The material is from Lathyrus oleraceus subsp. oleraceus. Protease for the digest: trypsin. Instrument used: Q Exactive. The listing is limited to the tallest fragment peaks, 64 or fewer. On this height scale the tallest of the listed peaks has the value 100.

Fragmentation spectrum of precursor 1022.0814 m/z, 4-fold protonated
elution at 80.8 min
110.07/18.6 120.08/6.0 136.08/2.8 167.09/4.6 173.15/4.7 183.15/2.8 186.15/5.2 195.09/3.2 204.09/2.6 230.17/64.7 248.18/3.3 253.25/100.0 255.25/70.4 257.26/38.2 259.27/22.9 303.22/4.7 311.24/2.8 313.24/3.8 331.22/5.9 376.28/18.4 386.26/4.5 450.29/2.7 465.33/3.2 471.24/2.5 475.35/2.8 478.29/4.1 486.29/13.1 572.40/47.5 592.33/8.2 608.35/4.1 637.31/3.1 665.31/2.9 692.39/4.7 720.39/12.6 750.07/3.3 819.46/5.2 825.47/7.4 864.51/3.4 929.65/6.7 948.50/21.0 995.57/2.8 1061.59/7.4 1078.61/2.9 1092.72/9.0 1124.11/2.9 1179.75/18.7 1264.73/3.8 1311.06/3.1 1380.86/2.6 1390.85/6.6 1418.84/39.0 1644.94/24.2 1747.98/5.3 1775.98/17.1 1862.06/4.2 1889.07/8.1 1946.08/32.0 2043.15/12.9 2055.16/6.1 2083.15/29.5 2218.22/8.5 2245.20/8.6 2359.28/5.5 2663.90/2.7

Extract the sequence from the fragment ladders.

The neutral mass of the precursor (m/z 1022.0814, 4+) is 4084.296 Da.

Start at 19.018 (water plus a proton) and follow the y series from the C-terminus:
y1 376.28: +357.26 = K(+229.16)
y2 475.35: +99.07 = V
y3 572.40: +97.05 = P
y4 929.65: +357.25 = K(+229.16)
y5 1092.72: +163.07 = Y
y6 1179.75: +87.03 = S
Gap between the last y ion and the whole peptide (MH+): 2905.55 = residues not identified by this step

b series, N-terminal residue first, counted from a proton (1.007):
b1 331.22: +330.21 = T with the terminal +229.16
b2 478.29: +147.07 = F
b3 592.33: +114.04 = N
b4 720.39: +128.06 = Q
b5 819.46: +99.07 = V
b6 948.50: +129.04 = E
b7 1061.59: +113.09 = L/I
b8 1418.84: +357.25 = K(+229.16)
b10 1644.94: +226.10 = a gap, perhaps E + P
b11 1775.98: +131.04 = M
b12 1889.07: +113.09 = L/I
b13 1946.08: +57.01 = G
b14 2083.15: +137.07 = H
b16 2359.28: +276.13 = a gap, perhaps E + F, or L/I + Y

Joining the ladders at b 2359.28 and y 1179.75: 547.28 = residues not identified by this step

Reading, N- to C-terminus: [TMT6plex]-TFNQVELK[TMT6plex][gap 226.10]MLGH[gap 276.13][gap 547.28]SYK[TMT6plex]PVK[TMT6plex] (unresolved stretches are given as masses). L = Leu or Ile.

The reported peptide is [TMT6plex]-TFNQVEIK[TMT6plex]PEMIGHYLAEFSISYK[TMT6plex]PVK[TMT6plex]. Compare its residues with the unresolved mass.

226.10 Da is PE, whose residues add up to 226.095.
276.13 Da is YL, whose residues add up to 276.147.
547.28 Da is AEFSI, whose residues add up to 547.264.
Whole peptide: calculated 4084.288 Da, measured 4084.296.

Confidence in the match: very strong, 99%
Fragment annotation: 110.07 = imm H, 120.08 = imm F, 136.08 = imm Y, 167.09 = internal-GH-CO, 195.09 = internal-GH, 230.17 = cleaved tag, 303.22 = a1, 331.22 = b1, 376.28 = y1, 450.29 = a2, 465.33 = y4^2+, 471.24 = internal-IGHY, 475.35 = y2, 478.29 = b2, 572.40 = y3, 592.33 = b3, 665.31 = internal-PEMIGH, 692.39 = a4, 720.39 = b4, 819.46 = b5, 929.65 = y4, 948.50 = b6, 1061.59 = b7, 1092.72 = y5, 1179.75 = y6, 1390.85 = a8, 1418.84 = b8, 1644.94 = b10, 1747.98 = a11, 1775.98 = b11, 1889.07 = b12, 1946.08 = b13, 2043.15 = p^2+, 2055.16 = a14, 2083.15 = b14, 2359.28 = b16